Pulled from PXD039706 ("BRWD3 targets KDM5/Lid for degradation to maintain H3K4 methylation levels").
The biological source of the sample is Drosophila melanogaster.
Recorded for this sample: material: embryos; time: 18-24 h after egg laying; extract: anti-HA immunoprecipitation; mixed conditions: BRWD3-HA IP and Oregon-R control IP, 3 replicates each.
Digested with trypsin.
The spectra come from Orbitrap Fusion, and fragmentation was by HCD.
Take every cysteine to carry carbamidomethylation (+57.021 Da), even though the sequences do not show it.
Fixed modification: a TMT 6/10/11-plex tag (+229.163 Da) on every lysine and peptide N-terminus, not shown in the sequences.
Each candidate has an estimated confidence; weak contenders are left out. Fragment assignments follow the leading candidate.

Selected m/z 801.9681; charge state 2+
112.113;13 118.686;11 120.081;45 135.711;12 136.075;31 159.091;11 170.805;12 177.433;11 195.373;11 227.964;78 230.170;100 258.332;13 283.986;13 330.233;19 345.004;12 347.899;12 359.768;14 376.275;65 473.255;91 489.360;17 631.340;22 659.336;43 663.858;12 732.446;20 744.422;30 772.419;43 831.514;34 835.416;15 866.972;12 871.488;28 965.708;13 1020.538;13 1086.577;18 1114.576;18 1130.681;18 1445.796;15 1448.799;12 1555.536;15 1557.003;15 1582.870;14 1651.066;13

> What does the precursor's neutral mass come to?
Computed: 1601.922 Da. Method: (m/z − 1.00728) × 2.

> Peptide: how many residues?
Its length is 10 residues.

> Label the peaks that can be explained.
376.275 is y1; 489.360 is y2; 732.446 is y4; 831.514 is y5; 1130.681 is y7; 473.255 is b3; 659.336 is b4; 772.419 is b5; 871.488 is b6; 1114.576 is b8; 330.233 is a2; 631.340 is a4; 744.422 is a5; 1086.577 is a8; 159.091 is immonium W; 230.170 is intact tag

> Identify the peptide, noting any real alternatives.
GADWIVNEIK (very high)